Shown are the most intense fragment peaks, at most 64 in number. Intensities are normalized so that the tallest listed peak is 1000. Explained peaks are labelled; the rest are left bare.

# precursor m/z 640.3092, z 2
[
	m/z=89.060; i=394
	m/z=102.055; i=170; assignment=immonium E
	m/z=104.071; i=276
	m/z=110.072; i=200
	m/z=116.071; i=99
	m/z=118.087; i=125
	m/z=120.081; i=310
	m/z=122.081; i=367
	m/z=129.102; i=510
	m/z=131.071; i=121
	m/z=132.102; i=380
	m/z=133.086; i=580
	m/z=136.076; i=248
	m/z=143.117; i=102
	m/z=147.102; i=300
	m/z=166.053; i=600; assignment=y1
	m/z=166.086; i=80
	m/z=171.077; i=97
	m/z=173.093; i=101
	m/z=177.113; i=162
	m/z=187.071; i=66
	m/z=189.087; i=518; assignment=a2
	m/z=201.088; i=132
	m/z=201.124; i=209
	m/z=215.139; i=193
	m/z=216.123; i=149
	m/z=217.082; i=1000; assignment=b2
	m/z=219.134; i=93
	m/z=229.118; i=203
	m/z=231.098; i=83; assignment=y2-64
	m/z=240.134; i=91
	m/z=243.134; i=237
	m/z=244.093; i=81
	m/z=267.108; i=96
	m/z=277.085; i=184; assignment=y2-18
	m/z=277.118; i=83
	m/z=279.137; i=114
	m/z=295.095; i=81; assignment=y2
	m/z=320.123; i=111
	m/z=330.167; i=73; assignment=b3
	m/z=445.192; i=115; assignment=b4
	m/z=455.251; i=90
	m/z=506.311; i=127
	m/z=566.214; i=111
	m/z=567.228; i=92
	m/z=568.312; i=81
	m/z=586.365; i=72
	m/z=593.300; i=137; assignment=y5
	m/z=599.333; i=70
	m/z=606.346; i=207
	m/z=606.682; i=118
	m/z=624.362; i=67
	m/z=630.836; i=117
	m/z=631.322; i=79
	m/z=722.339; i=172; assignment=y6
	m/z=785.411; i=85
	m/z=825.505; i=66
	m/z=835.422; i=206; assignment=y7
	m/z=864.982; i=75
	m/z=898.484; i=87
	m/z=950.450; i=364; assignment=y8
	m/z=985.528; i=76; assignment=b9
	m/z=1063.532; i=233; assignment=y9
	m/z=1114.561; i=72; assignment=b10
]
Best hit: SELDLEKGLEM[Oxidation] (confident, 99%)
PTMs: oxidation on M11; Molecular formula: C53H90N12O22S; Calculated mass: 1278.6013 Da; Error: +2.0 ppm; Intensity explained: 34%; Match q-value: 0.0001; Taxon: Homo sapiens

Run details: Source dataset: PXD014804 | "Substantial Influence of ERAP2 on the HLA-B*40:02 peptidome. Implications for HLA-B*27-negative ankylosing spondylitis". Taxonomy: Homo sapiens. Sample conditions: strain: HMy2.C1R transfected with HLA-B*40:02; material: B lymphoblastoid cells; extract: HLA class I-bound peptides (W6/32 immunoaffinity, acid elution). Note that the peptides were measured with no protease digestion. Precursors were fragmented using HCD; instrument: Q Exactive.